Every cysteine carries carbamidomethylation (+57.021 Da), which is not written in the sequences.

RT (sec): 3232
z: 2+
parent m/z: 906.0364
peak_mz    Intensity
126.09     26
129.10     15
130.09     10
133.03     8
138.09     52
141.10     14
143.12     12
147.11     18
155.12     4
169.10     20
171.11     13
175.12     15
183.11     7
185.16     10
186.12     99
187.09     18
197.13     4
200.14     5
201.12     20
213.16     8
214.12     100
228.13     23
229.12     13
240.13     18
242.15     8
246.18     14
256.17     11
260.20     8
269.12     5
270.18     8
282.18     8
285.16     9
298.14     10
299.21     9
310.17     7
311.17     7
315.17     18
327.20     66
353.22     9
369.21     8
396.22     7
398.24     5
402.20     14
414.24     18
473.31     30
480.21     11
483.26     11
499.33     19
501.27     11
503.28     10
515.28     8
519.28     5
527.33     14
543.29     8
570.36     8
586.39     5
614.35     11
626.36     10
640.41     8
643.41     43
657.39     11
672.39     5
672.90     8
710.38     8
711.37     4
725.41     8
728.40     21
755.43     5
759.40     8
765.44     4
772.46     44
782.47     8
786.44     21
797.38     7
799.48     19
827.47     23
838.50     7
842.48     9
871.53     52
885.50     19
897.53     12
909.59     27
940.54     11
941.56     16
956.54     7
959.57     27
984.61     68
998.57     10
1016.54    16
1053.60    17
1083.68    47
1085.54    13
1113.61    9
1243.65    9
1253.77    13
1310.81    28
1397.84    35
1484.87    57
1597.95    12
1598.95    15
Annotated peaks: imm(K(ac)-17) 126.09; y_1-18 129.10; y_1-17 130.09; imm(K(ac)) 143.12; y_1 147.11; GI internal 171.11; LS-18 internal 183.11; VL-28 internal 185.16; a_2 186.12; GK(+42.01)-28 internal 200.14; LS internal 201.12; VL internal 213.16; b_2 214.12; GK(+42.01) internal 228.13; VE internal 229.12; y_2 246.18; K(+42.01)V internal 270.18; GIN internal 285.16; a_3 299.21; b_3-17 310.17; SGK(+42.01) internal 315.17; b_3 327.20; b_4-18 396.22; GINL internal 398.24; SSGK(+42.01) internal 402.20; b_4 414.24; y_4 473.31; b_5-18 483.26; b_5 501.27; y_5 586.39; y_6 643.41; b_7-18 710.38; b_7-17 711.37; b_7 728.40; y_7-17 755.43; y_7 772.46; y_15(2+) 799.48; b_8 827.47; y_8 871.53; precursor-17(2+) 897.53; b_9 940.54; y_9 984.61; y_10 1083.68; y_11 1253.77; y_12 1310.81; y_13 1397.84; y_14 1484.87; y_15 1597.95; y_15 iso1 1598.95
Proposed peptides:
* NVLSSGK(+42.01)VIVEGINLVK (0.90)
Modified residues: acetylation on K7
Monoisotopic mass: 1810.0564 Da
Mass error: +1.0 ppm
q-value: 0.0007
Measured neutral mass: 1810.058 Da

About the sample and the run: Protease used: trypsin. Dissociation method: HCD.